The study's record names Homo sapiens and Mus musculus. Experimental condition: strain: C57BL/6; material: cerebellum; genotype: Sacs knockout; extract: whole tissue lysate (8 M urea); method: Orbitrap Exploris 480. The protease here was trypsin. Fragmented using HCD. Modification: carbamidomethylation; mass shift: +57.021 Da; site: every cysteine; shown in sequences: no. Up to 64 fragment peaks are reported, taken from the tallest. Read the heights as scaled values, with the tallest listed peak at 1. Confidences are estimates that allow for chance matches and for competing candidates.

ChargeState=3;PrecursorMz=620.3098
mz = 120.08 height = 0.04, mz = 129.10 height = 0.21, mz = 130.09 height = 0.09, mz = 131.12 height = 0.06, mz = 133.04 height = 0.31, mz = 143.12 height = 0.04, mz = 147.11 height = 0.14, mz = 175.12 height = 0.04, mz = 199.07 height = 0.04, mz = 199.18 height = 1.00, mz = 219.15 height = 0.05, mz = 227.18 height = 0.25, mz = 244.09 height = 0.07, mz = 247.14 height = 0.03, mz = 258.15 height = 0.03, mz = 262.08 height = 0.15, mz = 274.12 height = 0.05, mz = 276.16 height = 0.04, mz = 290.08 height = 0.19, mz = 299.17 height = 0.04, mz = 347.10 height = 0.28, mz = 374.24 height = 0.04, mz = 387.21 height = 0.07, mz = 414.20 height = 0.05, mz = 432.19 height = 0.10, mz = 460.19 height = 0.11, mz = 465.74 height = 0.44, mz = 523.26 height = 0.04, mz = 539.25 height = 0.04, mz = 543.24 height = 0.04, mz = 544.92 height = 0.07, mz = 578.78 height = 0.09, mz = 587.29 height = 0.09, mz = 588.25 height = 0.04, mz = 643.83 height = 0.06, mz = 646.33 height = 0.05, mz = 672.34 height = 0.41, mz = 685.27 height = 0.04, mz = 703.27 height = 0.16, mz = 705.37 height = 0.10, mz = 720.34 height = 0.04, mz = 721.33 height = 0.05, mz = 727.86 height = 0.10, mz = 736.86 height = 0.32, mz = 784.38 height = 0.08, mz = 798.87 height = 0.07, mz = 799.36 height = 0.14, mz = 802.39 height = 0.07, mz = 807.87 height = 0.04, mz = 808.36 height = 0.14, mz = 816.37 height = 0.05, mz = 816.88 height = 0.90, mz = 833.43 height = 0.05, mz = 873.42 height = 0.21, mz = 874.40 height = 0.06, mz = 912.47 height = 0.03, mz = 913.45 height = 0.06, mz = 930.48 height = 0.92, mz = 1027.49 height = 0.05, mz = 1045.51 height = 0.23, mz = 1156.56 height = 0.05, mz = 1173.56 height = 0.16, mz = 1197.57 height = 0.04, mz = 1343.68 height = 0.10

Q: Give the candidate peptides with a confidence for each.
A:
- LLCEGLQDPQCRLEK [high]

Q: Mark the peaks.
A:
ion	m/z
y1	147.11
y2	276.16
y5	705.37
y6	833.43
y7	930.48
y7 2+	465.74
y8	1045.51
y8 2+	523.26
y9	1173.56
y9 2+	587.29
y10 2+	643.83
y11	1343.68
y11 2+	672.34
y12 2+	736.86
y13 2+	816.88
y13 3+	544.92
y14 2+	873.42
b2	227.18
b3	387.21
y1-H2O	129.10
y1-NH3	130.09
y2-H2O	258.15
y7-H2O	912.47
y7-NH3	913.45
y9-NH3 2+	578.78
y12-H2O 2+	727.86
y13-H2O 2+	807.87
y13-NH3 2+	808.36
a2	199.18
internal-QD	244.09
internal-CE-CO	262.08
internal-LC	274.12
internal-CE	290.08
internal-GLQ	299.17
internal-CEG	347.10
internal-GLQD	414.20
internal-LCEG	460.19
internal-PQCRLE	784.38
imm C(cam)	133.04